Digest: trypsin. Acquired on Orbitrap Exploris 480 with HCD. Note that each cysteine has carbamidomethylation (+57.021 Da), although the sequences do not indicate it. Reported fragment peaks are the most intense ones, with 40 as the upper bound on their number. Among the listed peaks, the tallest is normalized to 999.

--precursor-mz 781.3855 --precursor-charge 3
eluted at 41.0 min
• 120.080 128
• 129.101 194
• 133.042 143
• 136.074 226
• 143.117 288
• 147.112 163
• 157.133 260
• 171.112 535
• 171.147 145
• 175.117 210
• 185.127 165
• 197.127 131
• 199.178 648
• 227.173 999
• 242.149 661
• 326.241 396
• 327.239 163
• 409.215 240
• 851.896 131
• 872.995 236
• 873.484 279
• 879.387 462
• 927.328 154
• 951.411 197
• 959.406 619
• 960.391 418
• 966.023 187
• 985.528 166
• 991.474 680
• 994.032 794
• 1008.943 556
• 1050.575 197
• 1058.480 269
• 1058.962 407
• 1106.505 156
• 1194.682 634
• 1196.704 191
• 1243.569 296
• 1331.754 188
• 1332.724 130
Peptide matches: {"LLVVCGPCSIHDPDAALDYAR": "90%"}
Mass error: +6.5 ppm
Intensity explained: 48%
Backbone bonds with an ion: 9 of 20
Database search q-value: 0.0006
Precursor neutral mass: 2341.135 Da
Identified fragments:
- 133.042: imm C(cam)
- 136.074: imm Y
- 157.133: internal-AL-CO
- 175.117: y1
- 185.127: internal-AL
- 199.178: a2
- 227.173: b2
- 326.241: b3
- 409.215: y3
- 879.387: y16++
- 959.406: y17++
- 991.474: y9
- 1008.943: y18++
- 1058.480: y19++
- 1106.505: y10
- 1243.569: y11